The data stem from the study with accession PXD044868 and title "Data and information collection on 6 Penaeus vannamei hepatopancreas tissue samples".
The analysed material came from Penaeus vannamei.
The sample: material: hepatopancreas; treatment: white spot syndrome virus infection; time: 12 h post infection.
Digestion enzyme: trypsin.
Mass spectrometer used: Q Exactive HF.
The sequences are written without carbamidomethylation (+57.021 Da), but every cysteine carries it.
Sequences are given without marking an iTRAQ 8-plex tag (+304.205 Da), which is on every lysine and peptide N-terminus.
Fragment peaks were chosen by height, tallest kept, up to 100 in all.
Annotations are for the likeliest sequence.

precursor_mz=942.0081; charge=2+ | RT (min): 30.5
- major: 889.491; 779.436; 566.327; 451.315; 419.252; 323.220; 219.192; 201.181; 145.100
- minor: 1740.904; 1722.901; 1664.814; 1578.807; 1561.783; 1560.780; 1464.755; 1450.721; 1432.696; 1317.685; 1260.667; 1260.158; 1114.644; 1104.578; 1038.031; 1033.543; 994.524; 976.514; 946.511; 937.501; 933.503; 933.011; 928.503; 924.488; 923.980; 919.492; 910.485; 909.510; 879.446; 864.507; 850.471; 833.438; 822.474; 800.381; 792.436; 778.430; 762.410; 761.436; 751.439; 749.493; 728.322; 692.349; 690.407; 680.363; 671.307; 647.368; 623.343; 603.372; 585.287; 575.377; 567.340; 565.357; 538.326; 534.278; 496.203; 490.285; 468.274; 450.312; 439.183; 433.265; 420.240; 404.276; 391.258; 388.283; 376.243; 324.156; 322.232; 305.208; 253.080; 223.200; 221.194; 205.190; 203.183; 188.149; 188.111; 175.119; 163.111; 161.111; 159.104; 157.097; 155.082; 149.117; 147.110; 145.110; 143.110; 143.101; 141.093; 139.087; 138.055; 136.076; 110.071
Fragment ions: [(451.32, "y1 +K"), (792.44, "y4 +PED"), (889.49, "y5 +P"), (946.51, "y6 +G"), (1033.54, "y7 +S"), (1104.58, "y8 +A"), (1260.67, "y10 +GV"), (1464.76, "y12 +FG"), (419.25, "b1 +N"), (566.33, "b2 +F"), (623.34, "b3 +G"), (680.36, "b4 +G"), (779.44, "b5 +V"), (850.47, "b6 +A"), (937.50, "b7 +S"), (994.52, "b8 +G"), (1317.69, "b11 +PPE"), (1432.70, "b12 +D"), (928.50, "y6-H2O"), (762.41, "b5-NH3"), (833.44, "b6-NH3"), (919.49, "b7-H2O"), (976.51, "b8-H2O"), (391.26, "a1"), (538.33, "a2"), (751.44, "a5"), (822.47, "a6"), (909.51, "a7"), (933.01, "precursor-H2O++"), (933.50, "precursor-NH3++"), (324.16, "internal PPE"), (439.18, "internal PPED")]
Sequences that fit:
- NFGGVASGPPEDK (prob. 99%)
Formula: C69[13C]14H131N21[15N]2O26
Calculated monoisotopic mass: 1882.0046 Da
Precursor error: -1.6 ppm
Matched intensity: 39%
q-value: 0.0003
Protein match: Uncharacterized protein (C7M84_000468, A0A3R7PS20)
Taxon: Penaeus vannamei
Residues the ladder does not order: P10-E11